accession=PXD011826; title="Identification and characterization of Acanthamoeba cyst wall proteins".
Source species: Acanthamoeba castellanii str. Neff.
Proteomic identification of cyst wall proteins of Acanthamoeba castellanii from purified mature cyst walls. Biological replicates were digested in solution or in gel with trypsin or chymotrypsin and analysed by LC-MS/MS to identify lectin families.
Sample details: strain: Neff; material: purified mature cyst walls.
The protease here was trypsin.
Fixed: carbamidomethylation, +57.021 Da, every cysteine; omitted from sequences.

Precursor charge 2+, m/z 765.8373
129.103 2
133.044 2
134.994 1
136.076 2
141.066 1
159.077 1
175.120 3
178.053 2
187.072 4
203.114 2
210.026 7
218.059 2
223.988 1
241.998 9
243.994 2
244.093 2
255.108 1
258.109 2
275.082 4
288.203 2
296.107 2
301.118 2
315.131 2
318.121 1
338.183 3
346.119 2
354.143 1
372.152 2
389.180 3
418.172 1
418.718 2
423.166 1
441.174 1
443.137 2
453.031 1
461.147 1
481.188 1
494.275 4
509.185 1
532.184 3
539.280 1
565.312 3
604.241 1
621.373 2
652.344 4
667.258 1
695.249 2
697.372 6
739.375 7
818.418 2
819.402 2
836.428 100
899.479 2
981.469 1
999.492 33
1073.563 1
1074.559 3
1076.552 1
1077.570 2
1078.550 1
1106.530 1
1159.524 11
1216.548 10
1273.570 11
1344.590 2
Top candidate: ADAGGCYPSSAGVYR (99%)
Modifications: only the fixed ones
Formula: C64H95N19O23S
Precursor error: +2.1 ppm
Protein's organism: Acanthamoeba castellanii
Neutral mass: 1529.660 Da
Termini: one end was not made by the enzyme
Order taken from the database: A1-D2, G12-V13
Annotation:
175.120  y1
338.183  y2
494.275  y4
565.312  y5
652.344  y6
739.375  y7
836.428  y8
418.718  y8²⁺
999.492  y9
1159.524  y10
1216.548  y11
1273.570  y12
187.072  b2
258.109  b3
315.131  b4
372.152  b5
532.184  b6
695.249  b7
818.418  y8-H2O
819.402  y8-NH3
354.143  b5-H2O
159.077  a2
218.059  int GC
244.093  int DAG
275.082  int GGC
301.118  int DAGG
346.119  int AGGC
133.044  immonium C(cam)
136.076  immonium Y